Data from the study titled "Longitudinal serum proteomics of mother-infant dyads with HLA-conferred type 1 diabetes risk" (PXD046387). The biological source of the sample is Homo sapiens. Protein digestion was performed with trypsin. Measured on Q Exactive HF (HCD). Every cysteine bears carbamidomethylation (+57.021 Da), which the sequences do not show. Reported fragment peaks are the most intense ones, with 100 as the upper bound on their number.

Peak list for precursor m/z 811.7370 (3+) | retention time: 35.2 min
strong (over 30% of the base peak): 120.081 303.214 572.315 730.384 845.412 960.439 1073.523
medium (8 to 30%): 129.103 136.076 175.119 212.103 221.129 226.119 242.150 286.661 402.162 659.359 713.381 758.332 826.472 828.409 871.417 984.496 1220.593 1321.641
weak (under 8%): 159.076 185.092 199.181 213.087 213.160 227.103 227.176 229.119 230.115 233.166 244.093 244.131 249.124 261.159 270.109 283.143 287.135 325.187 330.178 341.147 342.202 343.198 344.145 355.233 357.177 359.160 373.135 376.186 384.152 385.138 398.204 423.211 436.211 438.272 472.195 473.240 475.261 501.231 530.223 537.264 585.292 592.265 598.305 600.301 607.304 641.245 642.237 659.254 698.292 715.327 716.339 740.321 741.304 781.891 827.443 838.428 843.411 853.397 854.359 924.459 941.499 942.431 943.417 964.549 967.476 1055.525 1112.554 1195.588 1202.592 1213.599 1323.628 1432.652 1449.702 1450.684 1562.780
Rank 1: (+43.01)-DKDQEVLLQTFLDDASPGDKR
Confidence: 0.90
Error: +3.0 ppm
Backbone bonds with an ion: 17 of 20
From protein: Apolipoprotein B-100 (APOB, P04114)
Residues: 538-558
Protein's organism: Homo sapiens
Neutral mass: 2432.189 Da
Order taken from the database: D1-K2, E5-V6, G18-D19
Peak labels: 120.08 immonium F | 159.08 internal-AS | 175.12 y_1+ | 185.09 internal-SP | 199.18 internal-LL-CO | 212.10 internal-QT-H2O | 213.16 internal-VL | 221.13 internal-TF-CO | 227.18 internal-LL | 229.12 internal-EV | 230.12 internal-QT | 233.17 internal-FL-CO | 242.15 internal-LQ | 244.09 internal-DQ | 244.13 internal-KD | 249.12 internal-TF | 261.16 internal-FL | 270.11 b_2-NH3+ | 286.66 y_5++ | 287.14 b_2+ | 303.21 y_2+ | 325.19 internal-LQT-H2O | 330.18 y_6++ | 342.20 internal-EVL | 343.20 internal-LQT | 344.15 internal-LDD | 355.23 internal-LLQ | 357.18 internal-QEV | 373.14 internal-DQE | 376.19 internal-FLD | 384.15 b_3-H2O+ | 385.14 b_3-NH3+ | 398.20 internal-PGDK | 402.16 b_3+ | 423.21 y_8++ | 436.21 b_7++ | 475.26 y_4+ | 501.23 internal-KDQE | 530.22 b_4+ | 537.26 y_10++ | 572.32 y_5+ | 598.31 b_10-H2O++ | 607.30 b_10++ | 641.25 b_5-H2O+ | 642.24 b_5-NH3+ | 716.34 y_13-H2O++ | 730.38 y_7+ | 740.32 b_6-H2O+ | 741.30 b_6-NH3+ | 758.33 b_6+ | 781.89 y_14++ | 838.43 y_15++ | 843.41 b_14-H2O++ | 845.41 y_8+ | 853.40 b_7-H2O+ | 871.42 b_7+ | 942.43 y_9-H2O+ | 943.42 y_9-NH3+ | 960.44 y_9+ | 967.48 b_8-NH3+ | 984.50 b_8+ | 1055.53 y_10-H2O+ | 1073.52 y_10+ | 1112.55 b_9+ | 1195.59 b_10-H2O+ | 1202.59 y_11-H2O+ | 1213.60 b_10+ | 1220.59 y_11+ | 1321.64 y_12+ | 1449.70 y_13+ | 1562.78 y_14+